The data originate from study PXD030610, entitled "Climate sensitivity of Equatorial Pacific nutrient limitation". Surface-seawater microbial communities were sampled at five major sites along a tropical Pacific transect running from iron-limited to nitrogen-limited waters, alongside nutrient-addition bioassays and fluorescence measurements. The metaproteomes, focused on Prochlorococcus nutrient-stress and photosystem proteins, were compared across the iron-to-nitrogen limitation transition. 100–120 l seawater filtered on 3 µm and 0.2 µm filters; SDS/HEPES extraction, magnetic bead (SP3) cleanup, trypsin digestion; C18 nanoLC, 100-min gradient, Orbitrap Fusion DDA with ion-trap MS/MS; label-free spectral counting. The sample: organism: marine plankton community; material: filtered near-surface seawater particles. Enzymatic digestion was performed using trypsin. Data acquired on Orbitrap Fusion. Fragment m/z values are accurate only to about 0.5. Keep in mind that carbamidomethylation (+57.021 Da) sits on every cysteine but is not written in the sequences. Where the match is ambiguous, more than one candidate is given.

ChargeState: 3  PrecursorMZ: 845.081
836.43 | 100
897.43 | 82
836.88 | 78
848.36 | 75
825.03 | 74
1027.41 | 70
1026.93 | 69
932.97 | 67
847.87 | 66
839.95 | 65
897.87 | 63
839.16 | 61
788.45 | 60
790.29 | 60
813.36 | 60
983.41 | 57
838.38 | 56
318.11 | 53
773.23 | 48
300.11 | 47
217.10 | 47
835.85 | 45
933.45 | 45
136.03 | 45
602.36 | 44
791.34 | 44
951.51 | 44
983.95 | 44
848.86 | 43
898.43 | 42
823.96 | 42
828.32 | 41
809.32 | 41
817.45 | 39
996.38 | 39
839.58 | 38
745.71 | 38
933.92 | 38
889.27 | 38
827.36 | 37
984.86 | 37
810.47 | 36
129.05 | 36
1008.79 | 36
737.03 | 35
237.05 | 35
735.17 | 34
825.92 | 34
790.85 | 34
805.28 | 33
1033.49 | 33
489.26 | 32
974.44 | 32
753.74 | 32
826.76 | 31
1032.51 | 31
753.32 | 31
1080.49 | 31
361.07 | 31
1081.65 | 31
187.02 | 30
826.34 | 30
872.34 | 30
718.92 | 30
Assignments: 361.07 [y3], 489.26 [y4], 602.36 [y5], 838.38 [y7], 951.51 [y8], 1080.49 [y9], 790.29 [y14++], 847.87 [y15++], 897.43 [y16++], 932.97 [y17++], 983.95 [y18++], 1026.93 [y19++], 217.10 [b2], 318.11 [b3], 136.03 [imm. Y]
Top hit: SETYSTAVDGQTNVEIHVLQGER
Conf.: high
Modifications: none
Chemical formula: C106H169N31O41
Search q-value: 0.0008
Observed mass: 2532.221 Da
Order taken from the database: S1-E2, G10-V14, H17-V18, G21-R23